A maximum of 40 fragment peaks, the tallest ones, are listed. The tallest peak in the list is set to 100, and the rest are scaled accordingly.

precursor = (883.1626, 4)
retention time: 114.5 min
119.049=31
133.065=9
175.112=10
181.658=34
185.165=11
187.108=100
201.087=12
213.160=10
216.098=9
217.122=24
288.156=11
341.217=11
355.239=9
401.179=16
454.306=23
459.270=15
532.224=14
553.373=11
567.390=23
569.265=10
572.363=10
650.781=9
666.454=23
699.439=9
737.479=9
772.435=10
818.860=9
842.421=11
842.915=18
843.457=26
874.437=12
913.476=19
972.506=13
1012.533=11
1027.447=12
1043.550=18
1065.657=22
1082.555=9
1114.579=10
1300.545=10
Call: AETTEPPSDAGTSQADAMALAAEAEAAEAEALAAAAR
P(correct): 90%
Chemical formula: C144H233N41O60S
Share of listed intensity explained: 19%
Bond coverage: 9 of 36
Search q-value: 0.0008
Taxon: Mycobacterium tuberculosis
Neutral mass: 3528.621 Da
Annotated peaks:
119.049=31 [?]
133.065=9 [?]
175.112=10 [?]
181.658=34 [?]
185.165=11 [?]
187.108=100 [?]
201.087=12 [b2]
213.160=10 [?]
216.098=9 [?]
217.122=24 [?]
288.156=11 [?]
341.217=11 [?]
355.239=9 [?]
401.179=16 [?]
454.306=23 [?]
459.270=15 [y5]
532.224=14 [b5]
553.373=11 [?]
567.390=23 [?]
569.265=10 [?]
572.363=10 [y6]
650.781=9 [?]
666.454=23 [?]
699.439=9 [?]
737.479=9 [?]
772.435=10 [y8]
818.860=9 [?]
842.421=11 [?]
842.915=18 [?]
843.457=26 [y9]
874.437=12 [?]
913.476=19 [?]
972.506=13 [y10]
1012.533=11 [?]
1027.447=12 [?]
1043.550=18 [y11]
1065.657=22 [?]
1082.555=9 [?]
1114.579=10 [y12]
1300.545=10 [?]

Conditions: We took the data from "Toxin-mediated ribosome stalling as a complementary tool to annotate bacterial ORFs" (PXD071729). The sample under study is from Mycobacterium tuberculosis H37Rv. The proteins had been digested by trypsin. Instrument | Orbitrap Eclipse.